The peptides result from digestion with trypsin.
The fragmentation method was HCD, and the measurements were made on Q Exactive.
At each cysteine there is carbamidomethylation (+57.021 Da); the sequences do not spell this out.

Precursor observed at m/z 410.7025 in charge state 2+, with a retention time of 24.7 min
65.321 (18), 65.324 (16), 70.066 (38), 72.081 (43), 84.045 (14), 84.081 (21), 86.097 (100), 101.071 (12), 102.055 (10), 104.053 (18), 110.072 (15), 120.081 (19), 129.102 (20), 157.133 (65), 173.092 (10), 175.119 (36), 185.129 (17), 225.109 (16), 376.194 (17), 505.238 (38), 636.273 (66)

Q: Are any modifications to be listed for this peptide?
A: No modifications to list.

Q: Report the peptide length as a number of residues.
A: A total of 8 residues.

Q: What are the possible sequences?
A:
1) AIMEGSGR	95%

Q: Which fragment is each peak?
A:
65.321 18 n/a
65.324 16 n/a
70.066 38 n/a
72.081 43 n/a
84.045 14 Imm-E-H2O
84.081 21 n/a
86.097 100 Imm-L/I
101.071 12 n/a
102.055 10 Imm-E
104.053 18 Imm-M
110.072 15 n/a
120.081 19 n/a
129.102 20 n/a
157.133 65 a2
173.092 10 n/a
175.119 36 y1
185.129 17 b2
225.109 16 n/a
376.194 17 y4
505.238 38 y5
636.273 66 y6

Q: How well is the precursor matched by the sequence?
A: The calculated m/z comes out at 410.7027, for an error of -0.5 ppm.

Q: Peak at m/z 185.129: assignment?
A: The annotation at m/z 185.129 is b2, which stands for the first 2 residues (AI), charge 1+.

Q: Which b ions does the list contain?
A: b2.

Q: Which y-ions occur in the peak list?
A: y1, y4, y5 and y6.